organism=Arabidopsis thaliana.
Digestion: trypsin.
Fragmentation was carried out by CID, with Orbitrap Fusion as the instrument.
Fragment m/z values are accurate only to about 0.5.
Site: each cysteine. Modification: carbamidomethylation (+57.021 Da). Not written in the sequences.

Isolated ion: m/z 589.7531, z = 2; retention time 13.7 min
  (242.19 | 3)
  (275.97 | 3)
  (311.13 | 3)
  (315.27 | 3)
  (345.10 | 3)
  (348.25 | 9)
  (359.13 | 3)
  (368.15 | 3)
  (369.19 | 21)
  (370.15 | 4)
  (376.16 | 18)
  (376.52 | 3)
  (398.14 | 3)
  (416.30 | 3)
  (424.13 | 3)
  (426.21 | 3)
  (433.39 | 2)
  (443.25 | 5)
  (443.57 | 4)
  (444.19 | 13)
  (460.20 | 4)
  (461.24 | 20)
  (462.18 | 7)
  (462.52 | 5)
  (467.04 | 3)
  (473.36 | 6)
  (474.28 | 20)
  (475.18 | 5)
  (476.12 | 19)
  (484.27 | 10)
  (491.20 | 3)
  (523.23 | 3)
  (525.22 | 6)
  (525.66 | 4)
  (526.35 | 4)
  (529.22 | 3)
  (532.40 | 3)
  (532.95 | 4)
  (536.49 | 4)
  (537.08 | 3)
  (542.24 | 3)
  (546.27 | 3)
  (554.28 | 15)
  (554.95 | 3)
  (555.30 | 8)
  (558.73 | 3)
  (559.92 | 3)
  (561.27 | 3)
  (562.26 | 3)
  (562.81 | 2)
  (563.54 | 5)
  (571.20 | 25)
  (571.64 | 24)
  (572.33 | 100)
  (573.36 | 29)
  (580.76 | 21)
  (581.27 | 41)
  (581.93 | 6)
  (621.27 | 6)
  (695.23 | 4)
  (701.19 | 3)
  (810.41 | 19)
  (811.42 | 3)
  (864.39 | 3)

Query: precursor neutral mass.
Using (m/z − 1.00728) × 2, the mass is 1177.492 Da.

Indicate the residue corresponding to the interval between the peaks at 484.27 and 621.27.
Observed 137.00, residue mass 137.06, matched to histidine (H).

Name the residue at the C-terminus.
That is arginine (R).

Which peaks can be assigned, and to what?
mz,ion
315.27,b(3)
348.25,b(6) 2+
369.19,y(3)
370.15,y(3) iso1
426.21,b(4)-H2O
444.19,b(4)
474.28,b(8) 2+
484.27,y(4)
580.76,prec-H2O 2+
621.27,y(5)
695.23,b(6)
810.41,b(7)
811.42,b(7) iso1
864.39,y(7)

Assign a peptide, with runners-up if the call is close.
(+42.01)-SGQENHDHGR [confident]

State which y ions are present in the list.
y3, y4, y5 and y7.

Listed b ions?
b3, b4, b6, b7 and b8.

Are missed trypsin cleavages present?
None present.

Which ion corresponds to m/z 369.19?
You are looking at y(3) at m/z 369.19, which corresponds to the last 3 residues (HGR), charge 1+.